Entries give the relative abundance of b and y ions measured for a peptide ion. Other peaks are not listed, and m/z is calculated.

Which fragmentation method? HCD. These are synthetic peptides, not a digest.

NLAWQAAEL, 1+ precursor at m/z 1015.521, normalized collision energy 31
228.134	99 = b2
299.171	100 = b3
403.219	7 = y4
485.251	27 = b4
531.277	7 = y5
613.309	12 = b5
684.346	29 = b6
755.383	15 = b7

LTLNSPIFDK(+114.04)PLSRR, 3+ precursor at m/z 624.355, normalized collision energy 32
175.119	9 = y1
215.139	22 = b2
418.252	1 = y3
435.767	51 = y6++
493.281	4 = y7++
566.815	9 = y8++
623.357	7 = y9++
628.389	4 = y5
671.883	69 = y10++
715.399	48 = y11++
772.421	88 = y12++
828.963	100 = y13++
870.527	18 = y6
879.487	44 = y14++
1132.622	1 = y8

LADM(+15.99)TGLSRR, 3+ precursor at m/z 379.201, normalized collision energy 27
175.119	6 = y1
185.128	9 = b2
294.682	3 = y5++
345.206	5 = y6++
418.724	25 = y7++
476.237	62 = y8++
511.756	100 = y9++
588.358	1 = y5